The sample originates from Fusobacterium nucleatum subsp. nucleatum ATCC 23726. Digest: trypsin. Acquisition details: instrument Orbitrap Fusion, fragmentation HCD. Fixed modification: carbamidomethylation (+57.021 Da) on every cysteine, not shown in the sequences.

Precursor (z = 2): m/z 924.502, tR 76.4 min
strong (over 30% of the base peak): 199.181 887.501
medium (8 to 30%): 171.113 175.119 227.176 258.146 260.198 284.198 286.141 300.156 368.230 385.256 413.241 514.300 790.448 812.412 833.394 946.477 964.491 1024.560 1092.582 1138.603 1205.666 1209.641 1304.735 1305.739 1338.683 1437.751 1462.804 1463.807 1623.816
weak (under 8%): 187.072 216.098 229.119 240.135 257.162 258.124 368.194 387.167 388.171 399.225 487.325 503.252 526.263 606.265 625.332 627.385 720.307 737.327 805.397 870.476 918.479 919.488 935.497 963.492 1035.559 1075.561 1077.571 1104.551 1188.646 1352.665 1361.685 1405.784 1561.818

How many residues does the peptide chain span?
Residues: 18.

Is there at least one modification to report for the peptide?
No.

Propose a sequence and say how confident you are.
LGSQGTVLGGGRYDNLLK (confidence 99%)

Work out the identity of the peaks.
b2 171.113
b3-18 240.135
b3 258.146
y2 260.198
b4-18 368.194
y4 487.325
b6-18 526.263
b7-18 625.332
b10 870.476
y9 1035.559
y10-17 1075.561
y10 1092.582
y11-17 1188.646
y11 1205.666
y12 1304.735
y12 13C 1305.739
b14 1361.685
y13 1405.784
y14 1462.804
y14 13C 1463.807
Probable co-eluting peptide: LIGEVEANHPYLEPIR, 2+, precursor 925.49. Ions: y1 175.119, b2 227.176, b3 284.198, y3 385.256, b4 413.241, y4 514.300, y5 627.385, y6 790.448, y7 887.501, b9 963.492, y8 1024.560, y9 1138.603, y10 1209.641, y11 1338.683, y12 1437.751, y14 1623.816